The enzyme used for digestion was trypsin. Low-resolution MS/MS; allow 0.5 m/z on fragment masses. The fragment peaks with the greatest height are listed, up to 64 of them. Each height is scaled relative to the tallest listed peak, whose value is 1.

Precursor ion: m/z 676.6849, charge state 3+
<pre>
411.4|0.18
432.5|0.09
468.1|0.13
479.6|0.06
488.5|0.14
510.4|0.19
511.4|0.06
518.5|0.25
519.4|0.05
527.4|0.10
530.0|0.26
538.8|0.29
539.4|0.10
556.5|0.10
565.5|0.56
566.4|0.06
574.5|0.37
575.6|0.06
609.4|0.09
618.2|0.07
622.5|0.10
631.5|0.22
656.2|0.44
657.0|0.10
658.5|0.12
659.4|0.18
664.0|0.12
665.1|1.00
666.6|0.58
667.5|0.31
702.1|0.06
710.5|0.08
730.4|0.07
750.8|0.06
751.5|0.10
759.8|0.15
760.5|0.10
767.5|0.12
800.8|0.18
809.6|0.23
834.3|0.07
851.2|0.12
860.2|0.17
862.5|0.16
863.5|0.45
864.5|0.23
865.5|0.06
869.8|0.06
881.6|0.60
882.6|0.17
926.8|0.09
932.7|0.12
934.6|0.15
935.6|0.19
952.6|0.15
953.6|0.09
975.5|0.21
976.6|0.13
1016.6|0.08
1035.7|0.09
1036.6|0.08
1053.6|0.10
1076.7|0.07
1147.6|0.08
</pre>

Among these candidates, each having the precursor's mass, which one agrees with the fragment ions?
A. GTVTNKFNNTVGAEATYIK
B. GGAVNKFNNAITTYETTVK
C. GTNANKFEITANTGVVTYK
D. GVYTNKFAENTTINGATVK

C.

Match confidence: near certain
Marked peaks:
| m/z | ion |
|---|---|
| 411.4 | y3 |
| 510.4 | y4 |
| 609.4 | y5 |
| 666.6 | y6 |
| 767.5 | y7 |
| 881.6 | y8 |
| 952.6 | y9 |
| 1053.6 | y10 |
| 527.4 | y10++ |
| 862.5 | b8 |
| 975.5 | b9 |
| 488.5 | b9++ |
| 1076.7 | b10 |
| 538.8 | b10++ |
| 1147.6 | b11 |
| 574.5 | b11++ |
| 631.5 | b12++ |
| 710.5 | b14++ |
| 809.6 | b16++ |
| 860.2 | b17++ |
| 869.8 | y16-H2O++ |
| 530.0 | b10-H2O++ |
| 565.5 | b11-H2O++ |
| 851.2 | b17-H2O++ |
| 932.7 | b18-H2O++ |
| 935.6 | y17++ or y9-NH3 |
| 511.4 | y4 isotope |
| 667.5 | y6 isotope |
| 882.6 | y8 isotope |
| 953.6 | y9 isotope |
| 976.6 | b9 isotope |